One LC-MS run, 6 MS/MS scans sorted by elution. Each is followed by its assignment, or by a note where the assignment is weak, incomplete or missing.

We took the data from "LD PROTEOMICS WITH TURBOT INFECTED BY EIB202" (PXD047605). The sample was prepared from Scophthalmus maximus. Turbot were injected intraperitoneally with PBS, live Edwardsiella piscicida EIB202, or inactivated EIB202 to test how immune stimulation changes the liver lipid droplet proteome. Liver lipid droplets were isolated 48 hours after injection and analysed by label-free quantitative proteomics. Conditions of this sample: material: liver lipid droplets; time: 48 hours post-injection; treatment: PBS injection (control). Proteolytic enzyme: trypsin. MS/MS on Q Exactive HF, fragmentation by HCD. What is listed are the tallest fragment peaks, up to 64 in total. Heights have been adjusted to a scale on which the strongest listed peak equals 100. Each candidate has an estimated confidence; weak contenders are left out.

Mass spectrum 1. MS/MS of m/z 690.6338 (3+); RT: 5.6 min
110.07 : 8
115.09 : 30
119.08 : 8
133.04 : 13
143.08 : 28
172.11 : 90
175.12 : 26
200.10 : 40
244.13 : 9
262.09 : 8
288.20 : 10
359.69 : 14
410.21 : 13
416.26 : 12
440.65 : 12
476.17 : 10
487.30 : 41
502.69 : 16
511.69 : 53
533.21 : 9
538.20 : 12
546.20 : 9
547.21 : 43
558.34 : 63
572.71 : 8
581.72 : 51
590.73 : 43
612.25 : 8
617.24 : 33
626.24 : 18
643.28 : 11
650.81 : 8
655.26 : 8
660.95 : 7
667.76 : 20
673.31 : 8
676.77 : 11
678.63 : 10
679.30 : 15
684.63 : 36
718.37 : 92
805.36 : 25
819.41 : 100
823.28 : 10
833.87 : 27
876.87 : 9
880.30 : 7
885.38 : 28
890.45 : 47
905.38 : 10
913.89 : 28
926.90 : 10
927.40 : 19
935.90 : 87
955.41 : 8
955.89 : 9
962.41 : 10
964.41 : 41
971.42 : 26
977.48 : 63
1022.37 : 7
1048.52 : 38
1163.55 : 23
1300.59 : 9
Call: AATC[+57.0215]GH[+57.0215]DHDASATC[+57.0215]AAQLR
Assignment confidence: tentative, 40%
Could also be: [+57.0215]-AATC[+57.0215]GHDHDASATC[+57.0215]AAQLR (doubtful, 30%); something unlisted (doubtful, 30%)
Marked peaks (top candidate):
ion	m/z
H immonium	110.07
a2	115.09
C(cam) immonium	133.04
b2	143.08
AQ-CO internal	172.11
y1	175.12
AQ internal	200.10
b3	244.13
TC[+57.0215] internal	262.09
y2	288.20
y6++	359.69
y7++	410.21
y3	416.26
y4	487.30
b9-H2O++	502.69
b9++	511.69
b10-H2O++	538.20
b10++	547.21
y5	558.34
b11-H2O++	581.72
b11++	590.73
b12-H2O++	617.24
b12++	626.24
y17+++	643.28
y12++	650.81
b6	655.26
b13-H2O++	667.76
b13++	676.77
p-H2O+++	684.63
y6	718.37
y14++	805.36
y7	819.41
y15++	833.87
y8	890.45
y16++	913.89
y17-H2O++	955.41
y17-NH3++	955.89
y17++	964.41
y9	977.48
b9	1022.37
y10	1048.52
y11	1163.55

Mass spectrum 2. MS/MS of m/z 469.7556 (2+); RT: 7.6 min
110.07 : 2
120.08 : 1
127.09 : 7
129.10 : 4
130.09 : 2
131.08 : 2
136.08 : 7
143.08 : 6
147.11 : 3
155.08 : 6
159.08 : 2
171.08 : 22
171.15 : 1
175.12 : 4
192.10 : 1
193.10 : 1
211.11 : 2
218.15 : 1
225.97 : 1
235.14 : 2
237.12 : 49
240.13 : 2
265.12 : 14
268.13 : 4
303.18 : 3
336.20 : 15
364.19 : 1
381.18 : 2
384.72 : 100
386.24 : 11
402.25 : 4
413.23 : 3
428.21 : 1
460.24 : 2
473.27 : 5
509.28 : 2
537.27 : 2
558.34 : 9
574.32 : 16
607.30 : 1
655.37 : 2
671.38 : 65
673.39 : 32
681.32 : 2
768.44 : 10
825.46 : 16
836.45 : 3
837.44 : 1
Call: TYVTSPAAK as its M+1 isotope
Assignment confidence: confident, 99%
Marked peaks:
ion	m/z
y1-H2O	129.10
y1-NH3	130.09
Y immonium	136.08
y1	147.11
y2	218.15
a2	237.12
PAA internal	240.13
b2	265.12
a3	336.20
b3	364.19
y4	386.24
y5	473.27
y6	574.32
y7-H2O	655.37
y7	673.39
y8	836.45

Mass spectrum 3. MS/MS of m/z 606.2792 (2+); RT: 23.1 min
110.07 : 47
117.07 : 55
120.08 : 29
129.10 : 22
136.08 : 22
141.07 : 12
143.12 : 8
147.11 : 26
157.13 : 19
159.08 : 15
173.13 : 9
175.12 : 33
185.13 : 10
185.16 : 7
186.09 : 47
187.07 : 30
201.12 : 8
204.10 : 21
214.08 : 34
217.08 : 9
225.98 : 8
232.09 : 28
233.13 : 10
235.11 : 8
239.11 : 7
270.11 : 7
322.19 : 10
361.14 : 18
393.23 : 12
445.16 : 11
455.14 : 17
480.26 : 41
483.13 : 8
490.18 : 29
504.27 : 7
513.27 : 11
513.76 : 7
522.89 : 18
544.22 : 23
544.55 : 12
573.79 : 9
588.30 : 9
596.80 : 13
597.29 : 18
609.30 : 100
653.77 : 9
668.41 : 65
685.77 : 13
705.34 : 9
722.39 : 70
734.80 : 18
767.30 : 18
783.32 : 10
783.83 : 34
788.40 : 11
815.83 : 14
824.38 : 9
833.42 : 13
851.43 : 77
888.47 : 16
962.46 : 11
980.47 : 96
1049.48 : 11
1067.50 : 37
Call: [+57.0215]-SSEEIESAFR
Assignment confidence: fairly confident, 85%
Could also be: something unlisted (doubtful, 15%)
Marked peaks:
ion	m/z
a1	117.07
F immonium	120.08
SA-H2O internal	141.07
SA internal	159.08
y1	175.12
a2	204.10
b2-H2O	214.08
SE internal	217.08
b2	232.09
y2	322.19
b3	361.14
y3	393.23
y4	480.26
b4	490.18
y5	609.30
y6	722.39
y7-H2O	833.42
y7	851.43
y8-H2O	962.46
y8	980.47
y9	1067.50

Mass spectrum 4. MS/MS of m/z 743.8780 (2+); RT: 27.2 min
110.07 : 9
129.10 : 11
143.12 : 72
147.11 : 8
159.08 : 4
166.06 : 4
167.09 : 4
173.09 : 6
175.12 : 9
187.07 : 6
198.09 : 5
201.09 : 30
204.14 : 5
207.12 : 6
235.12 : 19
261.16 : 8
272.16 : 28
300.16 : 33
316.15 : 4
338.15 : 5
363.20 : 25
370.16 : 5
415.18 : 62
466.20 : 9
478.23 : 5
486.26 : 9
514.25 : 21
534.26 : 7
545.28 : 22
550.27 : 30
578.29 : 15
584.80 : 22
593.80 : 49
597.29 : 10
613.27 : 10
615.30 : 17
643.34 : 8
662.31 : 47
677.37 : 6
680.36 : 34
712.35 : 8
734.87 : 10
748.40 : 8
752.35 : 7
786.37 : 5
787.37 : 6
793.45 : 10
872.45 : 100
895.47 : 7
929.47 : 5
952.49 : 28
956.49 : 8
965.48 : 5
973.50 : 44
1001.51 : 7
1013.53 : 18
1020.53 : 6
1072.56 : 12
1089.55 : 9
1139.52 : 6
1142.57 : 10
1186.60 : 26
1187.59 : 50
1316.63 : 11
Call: AEVPHGFAVGPYGGK as its M+1 isotope
Assignment confidence: confident, 99%
Marked peaks:
ion	m/z
H immonium	110.07
y1-H2O	129.10
y1	147.11
a2	173.09
b2	201.09
y2	204.14
y3	261.16
a3	272.16
b3	300.16
b5	534.26
y11++	545.28
y6	578.29
y12++	593.80
y13++	643.34
y7	677.37
p-NH3++	734.87
y8	748.40
y9	895.47
y10	952.49
b10	965.48
y11	1089.55
y12	1186.60

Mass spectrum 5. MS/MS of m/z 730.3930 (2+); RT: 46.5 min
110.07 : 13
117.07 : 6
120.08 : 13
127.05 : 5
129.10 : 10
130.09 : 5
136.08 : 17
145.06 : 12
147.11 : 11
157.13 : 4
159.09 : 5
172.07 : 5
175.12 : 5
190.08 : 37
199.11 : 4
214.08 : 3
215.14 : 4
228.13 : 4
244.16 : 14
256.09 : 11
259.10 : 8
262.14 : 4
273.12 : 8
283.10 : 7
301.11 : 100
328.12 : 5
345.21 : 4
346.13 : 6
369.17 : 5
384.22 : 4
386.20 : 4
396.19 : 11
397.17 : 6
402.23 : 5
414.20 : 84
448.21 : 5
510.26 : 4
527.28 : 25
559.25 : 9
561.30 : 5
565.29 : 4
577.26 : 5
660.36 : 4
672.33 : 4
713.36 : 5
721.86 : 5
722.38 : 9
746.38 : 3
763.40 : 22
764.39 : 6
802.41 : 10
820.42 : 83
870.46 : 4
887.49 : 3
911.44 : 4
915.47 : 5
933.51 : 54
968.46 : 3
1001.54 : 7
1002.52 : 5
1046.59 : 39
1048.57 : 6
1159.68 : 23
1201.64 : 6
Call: [+57.0215]-DQLLLGPTYGTPK
Assignment confidence: tentative, 40%
Could also be: D[+57.0215]QLLLGPTYGTPK (doubtful, 25%); something unlisted (doubtful, 35%)
Marked peaks (top candidate):
ion	m/z
y1-H2O	129.10
y1-NH3	130.09
Y immonium	136.08
a1	145.06
y1	147.11
PT internal	199.11
y2	244.16
a2	273.12
b2-H2O	283.10
b2	301.11
y3	345.21
y4-H2O	384.22
a3	386.20
b3-H2O	396.19
b3-NH3	397.17
y4	402.23
b3	414.20
b4-NH3	510.26
b4	527.28
y7	763.40
y8-H2O	802.41
y8	820.42
y9	933.51
y10	1046.59
y11	1159.68

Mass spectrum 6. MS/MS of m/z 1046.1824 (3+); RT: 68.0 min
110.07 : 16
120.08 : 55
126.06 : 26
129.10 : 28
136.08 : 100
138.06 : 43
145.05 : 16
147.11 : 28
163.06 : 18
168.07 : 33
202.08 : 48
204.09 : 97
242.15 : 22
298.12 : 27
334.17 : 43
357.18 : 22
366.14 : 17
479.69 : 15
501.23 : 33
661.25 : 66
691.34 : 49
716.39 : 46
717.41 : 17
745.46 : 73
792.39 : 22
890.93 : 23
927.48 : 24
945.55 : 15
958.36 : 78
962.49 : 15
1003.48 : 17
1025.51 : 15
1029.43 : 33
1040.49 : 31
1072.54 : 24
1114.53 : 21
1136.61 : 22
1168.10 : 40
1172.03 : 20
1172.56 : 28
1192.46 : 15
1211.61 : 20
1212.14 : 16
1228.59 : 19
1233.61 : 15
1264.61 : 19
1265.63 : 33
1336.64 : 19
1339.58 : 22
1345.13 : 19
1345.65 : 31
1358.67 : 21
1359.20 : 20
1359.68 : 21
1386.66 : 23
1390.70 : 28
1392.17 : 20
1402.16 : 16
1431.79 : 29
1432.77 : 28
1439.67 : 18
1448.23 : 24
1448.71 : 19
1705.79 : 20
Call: GLYLC[+57.0215]GSGTHPGGGVM[+15.9949]GSPGFNAALTTIADLK as its M+1 isotope
Assignment confidence: doubtful, 30%
Could also be: GLYLC[+57.0215]GSGTHP[+15.9949]GGGVMGSPGFNAALTTIADLK as its M+1 isotope (doubtful, 10%); LQDPNFSPGLVVLQVGDRDDSNLYISM[+15.9949]K (doubtful, 5%); something unlisted (tentative, 55%)
Marked peaks (top candidate):
ion	m/z
H immonium	110.07
F immonium	120.08
y1-H2O	129.10
Y immonium	136.08
y1	147.11
GSG internal	202.08
b3	334.17
y14++	716.39
y9	945.55
b28-H2O++	1336.64
y28++	1345.13
b28++	1345.65
y14	1431.79